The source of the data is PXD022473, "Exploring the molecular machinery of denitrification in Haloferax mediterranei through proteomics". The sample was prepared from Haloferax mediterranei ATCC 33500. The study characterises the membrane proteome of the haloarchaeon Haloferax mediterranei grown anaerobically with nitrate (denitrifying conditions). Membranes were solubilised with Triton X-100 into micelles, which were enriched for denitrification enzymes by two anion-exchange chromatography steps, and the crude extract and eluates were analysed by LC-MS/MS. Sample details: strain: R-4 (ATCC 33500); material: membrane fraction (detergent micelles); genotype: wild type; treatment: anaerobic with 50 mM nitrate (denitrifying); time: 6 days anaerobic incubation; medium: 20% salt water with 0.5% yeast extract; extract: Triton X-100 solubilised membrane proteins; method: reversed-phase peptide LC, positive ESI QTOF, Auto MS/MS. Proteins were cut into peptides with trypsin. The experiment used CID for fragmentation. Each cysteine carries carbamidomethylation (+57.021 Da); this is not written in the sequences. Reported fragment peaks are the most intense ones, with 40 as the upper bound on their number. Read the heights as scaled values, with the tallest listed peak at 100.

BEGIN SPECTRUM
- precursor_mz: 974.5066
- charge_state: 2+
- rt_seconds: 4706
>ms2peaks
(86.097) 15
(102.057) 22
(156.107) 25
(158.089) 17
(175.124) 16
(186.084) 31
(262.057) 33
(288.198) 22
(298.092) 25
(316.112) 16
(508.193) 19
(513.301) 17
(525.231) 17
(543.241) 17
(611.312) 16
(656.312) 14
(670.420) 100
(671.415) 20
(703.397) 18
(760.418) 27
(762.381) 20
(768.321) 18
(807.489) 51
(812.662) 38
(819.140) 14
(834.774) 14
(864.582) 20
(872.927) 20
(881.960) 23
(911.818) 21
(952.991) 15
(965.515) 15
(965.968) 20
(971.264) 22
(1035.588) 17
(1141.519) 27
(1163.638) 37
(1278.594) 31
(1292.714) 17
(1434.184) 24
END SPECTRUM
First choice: NAEDLLEQDIHPTAIIR - very strong
Modifications: none
Molecular formula: C84H138N24O29
Error: -3.9 ppm
Share of listed intensity explained: 53%
Bond coverage: 8 of 16
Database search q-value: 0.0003
Precursor neutral mass: 1946.999 Da
Order not fixed by the main ion series: N1-A2, E3-L5, D9-I10, P12-I15, I16-R17
Fragment ions: 86.097 L/I immonium, 158.089 a2, 186.084 b2, 288.198 y2, 316.112 internal AED, 525.231 b5-H2O, 543.241 b5, 656.312 b6, 670.420 y6, 703.397 y12 2+, 768.321 b7-NH3, 807.489 y7, 881.960 y15 2+, 965.515 p-H2O 2+, 1035.588 y9, 1141.519 b10, 1163.638 y10, 1278.594 b11, 1292.714 y11